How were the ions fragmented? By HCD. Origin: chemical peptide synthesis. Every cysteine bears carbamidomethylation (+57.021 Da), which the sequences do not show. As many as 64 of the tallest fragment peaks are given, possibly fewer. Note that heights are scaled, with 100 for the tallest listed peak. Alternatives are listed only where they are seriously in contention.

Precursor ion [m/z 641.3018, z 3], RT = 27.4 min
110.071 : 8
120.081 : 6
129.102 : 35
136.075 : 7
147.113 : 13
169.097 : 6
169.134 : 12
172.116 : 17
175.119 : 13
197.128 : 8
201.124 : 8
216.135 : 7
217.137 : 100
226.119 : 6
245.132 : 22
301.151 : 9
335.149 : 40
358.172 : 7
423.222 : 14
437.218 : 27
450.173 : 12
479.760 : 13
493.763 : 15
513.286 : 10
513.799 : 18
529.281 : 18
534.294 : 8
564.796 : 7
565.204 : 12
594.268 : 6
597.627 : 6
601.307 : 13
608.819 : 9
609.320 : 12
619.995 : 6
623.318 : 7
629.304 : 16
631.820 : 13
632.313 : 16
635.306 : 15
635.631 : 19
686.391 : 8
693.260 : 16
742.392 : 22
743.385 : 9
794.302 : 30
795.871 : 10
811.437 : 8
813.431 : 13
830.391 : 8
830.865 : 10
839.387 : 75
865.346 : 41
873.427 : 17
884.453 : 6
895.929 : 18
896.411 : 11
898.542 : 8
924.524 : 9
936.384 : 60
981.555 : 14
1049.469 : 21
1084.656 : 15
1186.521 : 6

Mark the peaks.
175.119 = y1, 335.149 = y2, 450.173 = y3, 565.204 = y4, 693.260 = y5, 865.346 = y7, 936.384 = y8, 1049.469 = y9, 1186.521 = y10, 795.871 = y13^2, 839.387 = y14^2, 895.929 = y15^2, 245.132 = b2, 873.427 = b7, 437.218 = b7^2, 493.763 = b8^2, 529.281 = b9^2, 564.796 = b10^2, 217.137 = a2, 635.631 = prec-17^3, 201.124 = int(IS), 216.135 = int(SK), 301.151 = int(ATQ), 110.071 = immonium H, 120.081 = immonium F

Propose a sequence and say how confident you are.
1) MISKEFHLAATQDDCR, probability 0.99

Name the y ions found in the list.
y1, y2, y3, y4, y5, y7, y8, y9, y10, y13, y14 and y15.

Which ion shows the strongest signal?
That's a2 at m/z 217.137, in other words the first 2 residues (MI), charge 1+, minus CO.